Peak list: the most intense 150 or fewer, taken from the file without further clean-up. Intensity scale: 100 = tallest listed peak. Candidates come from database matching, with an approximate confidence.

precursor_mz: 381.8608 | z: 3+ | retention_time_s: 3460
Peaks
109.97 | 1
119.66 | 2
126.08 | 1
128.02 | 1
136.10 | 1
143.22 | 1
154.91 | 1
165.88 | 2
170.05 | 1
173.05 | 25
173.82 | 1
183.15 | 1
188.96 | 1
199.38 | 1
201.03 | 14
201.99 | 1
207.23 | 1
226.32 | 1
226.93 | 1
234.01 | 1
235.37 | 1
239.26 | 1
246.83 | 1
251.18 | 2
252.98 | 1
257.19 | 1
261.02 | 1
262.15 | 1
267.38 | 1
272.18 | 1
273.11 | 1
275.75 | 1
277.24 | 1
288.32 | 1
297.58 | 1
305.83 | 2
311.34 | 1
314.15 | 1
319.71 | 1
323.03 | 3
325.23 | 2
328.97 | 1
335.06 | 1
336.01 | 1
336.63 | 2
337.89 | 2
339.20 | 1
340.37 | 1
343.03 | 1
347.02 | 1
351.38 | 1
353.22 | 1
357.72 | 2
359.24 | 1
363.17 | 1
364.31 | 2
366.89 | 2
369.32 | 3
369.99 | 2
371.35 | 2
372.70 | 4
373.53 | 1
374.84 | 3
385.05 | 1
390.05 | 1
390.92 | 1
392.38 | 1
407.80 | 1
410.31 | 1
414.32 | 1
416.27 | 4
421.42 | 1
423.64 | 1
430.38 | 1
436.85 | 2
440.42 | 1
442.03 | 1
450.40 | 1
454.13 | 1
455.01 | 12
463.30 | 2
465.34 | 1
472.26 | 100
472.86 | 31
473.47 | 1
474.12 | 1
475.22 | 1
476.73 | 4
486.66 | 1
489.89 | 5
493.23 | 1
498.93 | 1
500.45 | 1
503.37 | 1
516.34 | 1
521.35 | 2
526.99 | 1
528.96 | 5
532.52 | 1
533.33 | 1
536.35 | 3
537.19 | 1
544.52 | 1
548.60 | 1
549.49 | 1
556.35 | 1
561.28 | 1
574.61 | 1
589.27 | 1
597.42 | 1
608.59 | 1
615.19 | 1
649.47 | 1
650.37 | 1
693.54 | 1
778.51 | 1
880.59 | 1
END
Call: (ac)-SAAEAGGVFHR
Certainty: 0.30
Measured neutral mass: 1142.561 Da
Marked peaks: [(173.05, "a2"), (201.03, "b2"), (372.70, "y7^2"), (436.85, "y8^2"), (463.30, "y9-H2O^2"), (472.26, "y9^2 or b5"), (528.96, "b6")]

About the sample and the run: Sample origin: Homo sapiens. Recorded for this sample: strain: RERF-LC-KJ; material: cells; health: lung adenocarcinoma. Protein digestion was performed with trypsin. Instrument and fragmentation method: LTQ Orbitrap, CID. Fragment masses are of low resolution, good to about 0.5 m/z.